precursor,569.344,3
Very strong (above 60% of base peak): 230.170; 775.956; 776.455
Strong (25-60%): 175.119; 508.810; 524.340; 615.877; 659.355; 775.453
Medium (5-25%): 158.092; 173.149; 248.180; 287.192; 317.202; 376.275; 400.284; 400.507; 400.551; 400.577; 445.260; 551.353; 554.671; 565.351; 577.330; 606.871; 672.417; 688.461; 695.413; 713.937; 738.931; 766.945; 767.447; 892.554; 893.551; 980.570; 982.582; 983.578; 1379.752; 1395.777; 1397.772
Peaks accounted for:
* 175.119 = y1
* 577.330 = y5
* 524.340 = y7 2+
* 695.413 = y10 2+
* 317.202 = b1
* 445.260 = b2
* 659.355 = b4
* 508.810 = b5 2+
* 565.351 = b6 2+
* 615.877 = b7 2+
* 672.417 = b8 2+
* 158.092 = y1-NH3
* 606.871 = b7-H2O 2+
* 713.937 = b9-H2O 2+
* 230.170 = intact tag
Suggested sequence: [TMT6plex]-SQVDK[TMT6plex]LTLTSR [99%]
PTMs: a TMT 6/10/11-plex tag on the N-terminus and a TMT 6/10/11-plex tag on K5
Molecular formula: C68[13C]8H134N18[15N]2O23
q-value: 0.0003
Protein: Ornithine aminotransferase, mitochondrial (Oat, P04182)
Location: 103-113
Protein's organism: Rattus norvegicus
Measured neutral mass: 1705.010 Da
Order not fixed by the main ion series: V3-D4, T9-S10

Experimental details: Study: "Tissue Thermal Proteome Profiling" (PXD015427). Sample source (organism): Rattus norvegicus. The enzyme used for digestion was trypsin. Mass spectrometer: Q Exactive. Fragmentation method: HCD.